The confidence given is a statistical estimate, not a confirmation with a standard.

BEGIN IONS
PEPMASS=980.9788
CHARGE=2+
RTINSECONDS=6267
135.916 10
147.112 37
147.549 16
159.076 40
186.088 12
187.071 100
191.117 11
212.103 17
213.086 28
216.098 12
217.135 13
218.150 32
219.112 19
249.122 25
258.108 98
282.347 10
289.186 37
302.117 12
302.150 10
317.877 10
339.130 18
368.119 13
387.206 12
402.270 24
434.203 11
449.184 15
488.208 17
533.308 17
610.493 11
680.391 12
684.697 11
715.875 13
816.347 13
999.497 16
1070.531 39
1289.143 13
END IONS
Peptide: DAAFTNASLASMTFMLAAK
Confidence in the match: 0.99
Runners-up: none
PTMs: none
Precursor mass error: -0.2 ppm
Precursor neutral mass: 1959.943 Da
Peak labels: y1 (147.11), y2 (218.15), y3 (289.19), y4 (402.27), y5 (533.31), y9 (999.50), y10 (1070.53), b2 (187.07), b3 (258.11), b5-H2O (488.21), a2 (159.08), NA internal (186.09), AF-CO internal (191.12), TN internal (216.10), AF internal (219.11), FT internal (249.12), MLAA internal (387.21), AFTN internal (434.20)

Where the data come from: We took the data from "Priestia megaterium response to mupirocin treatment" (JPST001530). The analysed material came from Priestia megaterium NBRC 15308 = ATCC 14581. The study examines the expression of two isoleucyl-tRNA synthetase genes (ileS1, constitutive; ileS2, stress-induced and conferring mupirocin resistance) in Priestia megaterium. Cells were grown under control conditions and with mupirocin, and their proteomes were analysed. Sample details: strain: NBRC 15308 (ATCC 14581). Cleaved with trypsin. The mass spectrometer was Q Exactive.